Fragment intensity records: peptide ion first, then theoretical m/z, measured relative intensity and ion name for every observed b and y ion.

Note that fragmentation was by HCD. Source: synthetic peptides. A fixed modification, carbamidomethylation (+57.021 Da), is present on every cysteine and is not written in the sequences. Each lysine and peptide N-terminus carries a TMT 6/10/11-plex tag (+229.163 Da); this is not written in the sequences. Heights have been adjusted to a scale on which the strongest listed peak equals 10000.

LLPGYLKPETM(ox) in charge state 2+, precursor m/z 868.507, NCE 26
166.053 [100] = y1
267.101 [200] = y2
343.254 [3999] = b1
456.338 [10000] = b2
493.196 [1200] = y4
610.413 [200] = b4
622.413 [1300] = b7++
640.842 [300] = y9++
697.384 [200] = y10++
735.460 [500] = b9++
773.476 [300] = b5
785.984 [300] = b10++
850.454 [500] = y5
886.560 [400] = b6
963.538 [100] = y6
1243.818 [200] = b7
1280.676 [600] = y9

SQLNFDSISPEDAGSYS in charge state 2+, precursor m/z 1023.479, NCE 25
269.113 [1801] = y2
317.202 [300] = b1
356.145 [300] = y3
413.167 [2300] = y4
445.261 [500] = b2
484.204 [600] = y5
558.345 [900] = b3
599.231 [500] = y6
672.388 [1100] = b4
819.456 [1500] = b5
825.326 [6802] = y8
912.358 [4199] = y9
934.483 [3201] = b6
1021.515 [2400] = b7
1134.599 [10000] = b8
1221.631 [9399] = b9
1447.727 [500] = b11
1562.754 [600] = b12
1633.791 [400] = b13

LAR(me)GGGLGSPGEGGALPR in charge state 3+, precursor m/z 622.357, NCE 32
175.119 [1500] = y1
272.172 [2400] = y2
292.708 [1100] = b3++
321.218 [300] = b4++
343.254 [600] = b1
349.729 [400] = b5++
378.240 [400] = b6++
385.256 [600] = y3
414.291 [300] = b2
427.230 [10000] = y9++
434.782 [1000] = b7++
456.293 [500] = y4
463.293 [1300] = b8++
470.746 [900] = y10++
506.809 [7202] = b9++
513.314 [800] = y5
570.336 [6602] = y6
583.846 [1500] = b11++
648.367 [6201] = b12++
676.878 [700] = b13++
699.378 [1100] = y7
705.389 [2900] = b14++
740.907 [6899] = b15++
756.400 [2900] = y8
761.908 [800] = y17++
797.449 [3401] = b16++
853.453 [5400] = y9
925.578 [400] = b8
940.485 [600] = y10
1012.610 [1600] = b9

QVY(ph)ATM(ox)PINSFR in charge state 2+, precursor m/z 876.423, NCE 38
175.119 [3501] = y1
322.187 [1200] = y2
358.229 [10000] = b1
409.219 [1300] = y3
457.297 [4399] = b2
523.262 [1400] = y4
636.346 [300] = y5
700.327 [2000] = b3
733.399 [3799] = y6
771.364 [1801] = b4
872.412 [1801] = b5
1019.447 [800] = b6
1052.519 [300] = y9

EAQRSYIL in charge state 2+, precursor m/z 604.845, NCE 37
132.102 [1818] = y1
245.186 [2727] = y2
357.708 [7271] = b4++
359.213 [5454] = b1
401.224 [4546] = b5++
430.250 [2727] = b2
482.756 [10000] = b6++
539.298 [7271] = b7++
558.308 [3635] = b3
779.441 [909] = y6
850.478 [5454] = y7
964.505 [909] = b6

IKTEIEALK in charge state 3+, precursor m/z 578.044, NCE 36
343.254 [1300] = b1
350.760 [1400] = b2++
376.276 [3601] = y1
401.284 [1200] = b3++
465.805 [10000] = b4++
489.360 [2600] = y2
522.347 [3401] = b5++
560.397 [4299] = y3
586.868 [8599] = b6++
622.387 [6299] = b7++
678.929 [2600] = b8++
689.440 [4500] = y4
695.440 [3899] = y8++
700.512 [200] = b2
802.524 [3201] = y5
930.602 [800] = b4
931.566 [800] = y6
1032.614 [1200] = y7
1043.687 [400] = b5
1172.729 [1000] = b6
1243.766 [900] = b7
1356.850 [600] = b8

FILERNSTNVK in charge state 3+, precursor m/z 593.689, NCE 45
376.276 [9399] = y1
377.239 [8701] = b1
444.779 [900] = b5++
475.344 [3601] = y2
490.323 [10000] = b2
501.800 [200] = b6++
524.309 [800] = y7++
545.316 [200] = b7++
589.387 [2800] = y3
595.840 [200] = b8++
603.407 [6099] = b3
645.372 [400] = y9++
652.862 [1300] = b9++
690.435 [1500] = y4
701.914 [500] = y10++
732.449 [4399] = b4
777.467 [1300] = y5
888.550 [200] = b5
891.510 [1600] = y6
1176.653 [200] = y8
1289.737 [200] = y9
1304.716 [300] = b9

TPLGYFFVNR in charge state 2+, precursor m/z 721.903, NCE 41
175.119 [8701] = y1
289.162 [1899] = y2
331.218 [10000] = b1
388.230 [1200] = y3
535.299 [1801] = y4
541.355 [1400] = b3
598.376 [5098] = b4
682.367 [1899] = y5
761.440 [6602] = b5
845.430 [800] = y6
902.452 [3201] = y7
908.508 [3899] = b6
1015.536 [1500] = y8
1055.576 [1100] = b7
1112.589 [7500] = y9

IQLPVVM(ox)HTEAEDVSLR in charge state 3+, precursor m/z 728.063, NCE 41
175.119 [3000] = y1
288.203 [500] = y2
343.254 [2400] = b1
375.235 [600] = y3
471.313 [7300] = b2
474.303 [4399] = y4
578.783 [200] = y10++
584.397 [10000] = b3
589.330 [1000] = y5
681.450 [1100] = b4
718.373 [500] = y6
780.518 [4700] = b5
789.410 [1801] = y7
879.586 [1899] = b6
918.453 [1801] = y8
1019.500 [2700] = y9
1026.622 [300] = b7
1156.559 [1100] = y10

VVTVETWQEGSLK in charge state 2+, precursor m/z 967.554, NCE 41
329.239 [10000] = b1
376.276 [5000] = y1
428.307 [5400] = b2
489.360 [1600] = y2
529.355 [5098] = b3
576.392 [1000] = y3
628.423 [1700] = b4
633.413 [2600] = y4
757.466 [2600] = b5
762.456 [1300] = y5
858.513 [1300] = b6
890.514 [700] = y6
1044.593 [200] = b7
1076.594 [500] = y7
1172.651 [200] = b8
1177.641 [300] = y8
1306.684 [200] = y9